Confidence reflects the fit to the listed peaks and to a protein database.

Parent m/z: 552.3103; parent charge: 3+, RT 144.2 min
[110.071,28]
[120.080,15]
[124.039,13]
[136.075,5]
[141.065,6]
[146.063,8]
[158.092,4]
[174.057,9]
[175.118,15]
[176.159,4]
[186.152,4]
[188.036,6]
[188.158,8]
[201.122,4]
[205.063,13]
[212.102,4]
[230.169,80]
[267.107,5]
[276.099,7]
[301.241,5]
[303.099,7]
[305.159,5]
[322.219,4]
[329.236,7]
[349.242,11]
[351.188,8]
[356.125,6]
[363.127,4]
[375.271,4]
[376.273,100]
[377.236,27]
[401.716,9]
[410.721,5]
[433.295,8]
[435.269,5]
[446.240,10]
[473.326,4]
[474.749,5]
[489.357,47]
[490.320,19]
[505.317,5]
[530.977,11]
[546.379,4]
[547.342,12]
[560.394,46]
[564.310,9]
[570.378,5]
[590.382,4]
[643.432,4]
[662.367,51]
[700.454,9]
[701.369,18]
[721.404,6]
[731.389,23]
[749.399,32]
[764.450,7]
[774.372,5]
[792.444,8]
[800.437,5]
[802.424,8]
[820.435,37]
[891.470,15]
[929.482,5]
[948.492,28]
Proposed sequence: [TMT6plex]-FLGDSAAGM[Oxidation]AIK[TMT6plex]
Confidence: 0.99
Could also be: none
Modified residues: a TMT 6/10/11-plex tag on the N-terminus, oxidation on M9 and a TMT 6/10/11-plex tag on K12
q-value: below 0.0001
Precursor neutral mass: 1653.909 Da
Annotated peaks: Imm-F (120.080) | int(GM[Oxidation]) (205.063) | tag ion (230.169) | int(AGM[Oxidation]) (276.099) | a1 (349.242) | y1 (376.273) | b1 (377.236) | y2 (489.357) | b2 (490.320) | parent-CH4SO 3+ (530.977) | b3 (547.342) | y3 (560.394) | y4-CH4SO (643.432) | b4 (662.367) | y5-CH4SO (700.454) | a5 (721.404) | b5-H2O (731.389) | b5 (749.399) | y5 (764.450) | a6 (792.444) | b6-H2O (802.424) | b6 (820.435) | b7 (891.470) | b8 (948.492)

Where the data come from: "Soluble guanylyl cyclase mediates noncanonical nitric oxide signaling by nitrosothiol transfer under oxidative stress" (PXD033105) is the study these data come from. Organisms in this study: Mus musculus and Rattus norvegicus. The protease here was trypsin. Tandem mass spectra were obtained on Q Exactive HF.